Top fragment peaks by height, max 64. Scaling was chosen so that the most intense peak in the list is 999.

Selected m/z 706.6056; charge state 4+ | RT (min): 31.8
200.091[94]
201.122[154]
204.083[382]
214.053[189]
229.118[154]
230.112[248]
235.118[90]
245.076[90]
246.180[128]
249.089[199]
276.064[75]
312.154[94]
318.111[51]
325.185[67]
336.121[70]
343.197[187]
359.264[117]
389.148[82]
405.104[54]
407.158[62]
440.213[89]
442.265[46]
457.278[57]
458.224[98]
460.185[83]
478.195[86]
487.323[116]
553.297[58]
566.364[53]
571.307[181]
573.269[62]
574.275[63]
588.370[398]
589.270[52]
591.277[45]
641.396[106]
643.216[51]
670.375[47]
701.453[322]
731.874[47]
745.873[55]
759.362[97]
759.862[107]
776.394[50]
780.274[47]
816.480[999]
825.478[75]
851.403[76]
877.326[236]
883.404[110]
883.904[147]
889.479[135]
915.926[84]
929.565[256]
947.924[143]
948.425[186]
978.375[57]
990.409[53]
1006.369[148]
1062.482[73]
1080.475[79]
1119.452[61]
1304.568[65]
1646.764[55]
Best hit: TM(+15.99)SAALK(+57.02)IPHFGYC(+57.02)DEIDLTQLVK (confidence 90%)
Formula: C125H199N31O39S2 | Calculated monoisotopic mass: 2822.3983 Da | Share of listed intensity explained: 68% | Bonds covered: 16 of 23 | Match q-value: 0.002 | Source protein: Lipoamide acyltransferase component of branched-chain alpha-keto acid dehydrogenase complex, mitochondrial (Dbt, P53395) | Residues: 266-289 | Organism: Mus musculus | Neutral mass: 2822.393 Da | Residues the ladder does not order: T1-M2, P9-Y13, C14-D15, V23-K24
Peak assignments: ID-CO internal (201.122); ID internal (229.118); TQ internal (230.112); PH internal (235.118); DE internal (245.076); y2 (246.180); b2 (249.089); C(+57.02)D internal (276.064); b3-H2O (318.111); LTQ-H2O internal (325.185); b3 (336.121); LTQ internal (343.197); y3 (359.264); b4-H2O (389.148); C(+57.02)DE internal (405.104); b4 (407.158); TQLV internal (442.265); DLTQ internal (458.224); b5-H2O (460.185); b5 (478.195); y4 (487.323); b10-H2O++ (553.297); b6-H2O (573.269); y5 (588.370); b15+++ (589.270); b6 (591.277); y6 (701.453); b13++ (745.873); b7-NH3 (759.362); b7 (776.394); y7 (816.480); b8-CH4SO (825.478); b15++ (883.404); b15++ isotope (883.904); b8 (889.479); y8 (929.565); b16++ (947.924); b16++ isotope (948.425)

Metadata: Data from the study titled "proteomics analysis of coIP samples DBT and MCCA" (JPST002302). Taxonomy: Mus musculus. Sample details: genotype: wild type; treatment: anti-DBT antibody pull-down. Enzymatic digestion was performed using trypsin. Spectra from Q Exactive, fragmentation method HCD.